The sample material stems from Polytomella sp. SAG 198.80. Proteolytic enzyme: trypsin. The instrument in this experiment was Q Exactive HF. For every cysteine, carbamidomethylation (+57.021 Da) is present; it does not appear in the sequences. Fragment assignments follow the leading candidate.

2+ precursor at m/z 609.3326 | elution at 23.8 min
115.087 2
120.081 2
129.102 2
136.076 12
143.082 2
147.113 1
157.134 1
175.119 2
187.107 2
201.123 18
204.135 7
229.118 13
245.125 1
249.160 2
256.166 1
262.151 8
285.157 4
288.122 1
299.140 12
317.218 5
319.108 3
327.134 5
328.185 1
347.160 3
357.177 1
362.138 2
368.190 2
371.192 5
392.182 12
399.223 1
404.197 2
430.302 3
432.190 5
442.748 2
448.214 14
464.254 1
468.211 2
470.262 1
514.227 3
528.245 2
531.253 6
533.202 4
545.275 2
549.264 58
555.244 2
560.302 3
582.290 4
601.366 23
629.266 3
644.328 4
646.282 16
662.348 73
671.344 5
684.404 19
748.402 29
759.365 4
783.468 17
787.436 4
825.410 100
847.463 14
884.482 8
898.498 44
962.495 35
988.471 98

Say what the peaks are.
147.113 -> y(1); 204.135 -> y(2); 317.218 -> y(3); 430.302 -> y(4); 601.366 -> y(6); 748.402 -> y(7); 847.463 -> y(8); 962.495 -> y(9); 143.082 -> b(2); 256.166 -> b(3); 371.192 -> b(4); 470.262 -> b(5); 129.102 -> y(1)-H2O; 187.107 -> y(2)-NH3; 684.404 -> y(7)-CH4SO; 783.468 -> y(8)-CH4SO; 898.498 -> y(9)-CH4SO; 115.087 -> a(2)

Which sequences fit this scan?
AAIDVM(+15.99)GNLIGK [99%]
Likely also present: DIYYITGESR, 2+, precursor 608.80. Ions: 175.119 -> y(1); 229.118 -> b(2); 262.151 -> y(2); 392.182 -> b(3); 448.214 -> y(4); 549.264 -> y(5); 555.244 -> b(4); 662.348 -> y(6); 825.410 -> y(7); 988.471 -> y(8)